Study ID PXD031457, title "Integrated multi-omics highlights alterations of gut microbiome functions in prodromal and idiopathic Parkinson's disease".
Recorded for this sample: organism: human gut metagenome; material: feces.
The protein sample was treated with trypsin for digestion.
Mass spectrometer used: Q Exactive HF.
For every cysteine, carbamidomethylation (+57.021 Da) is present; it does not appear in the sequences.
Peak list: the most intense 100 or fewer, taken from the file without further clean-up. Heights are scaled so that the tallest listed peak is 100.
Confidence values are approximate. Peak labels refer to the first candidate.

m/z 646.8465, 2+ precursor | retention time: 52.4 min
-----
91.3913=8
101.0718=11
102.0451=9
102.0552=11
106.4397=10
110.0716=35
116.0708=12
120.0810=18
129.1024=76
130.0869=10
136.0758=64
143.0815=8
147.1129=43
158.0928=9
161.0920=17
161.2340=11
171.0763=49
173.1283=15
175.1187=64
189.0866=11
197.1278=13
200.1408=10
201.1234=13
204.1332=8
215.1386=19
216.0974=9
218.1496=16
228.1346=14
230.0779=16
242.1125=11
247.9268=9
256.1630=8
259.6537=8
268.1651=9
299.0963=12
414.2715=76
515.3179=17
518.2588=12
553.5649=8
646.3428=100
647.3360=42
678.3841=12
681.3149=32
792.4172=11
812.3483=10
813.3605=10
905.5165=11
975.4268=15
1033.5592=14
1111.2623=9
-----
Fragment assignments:
ion	m/z
y(1)	147.11
y(2)	218.15
y(4)	414.27
y(5)	515.32
y(6)	678.38
y(7)	792.42
y(8)	905.52
y(10)	1033.56
b(2)	189.09
y(1)-H2O	129.10
y(1)-NH3	130.09
y(2)-H2O	200.14
y(2)-NH3	201.12
b(2)-H2O	171.08
b(3)-H2O	242.11
a(2)	161.09
internal PV	197.13
internal SAG	216.10
internal IN	228.13
internal PVA	268.17
Y immonium	136.08
Rank 1: TSAGAINYTPVAK, probability 50% / TSAGALNYTPVAK, probability 50%
The I/L forms fit the peaks equally well.
Measured neutral mass: 1291.678 Da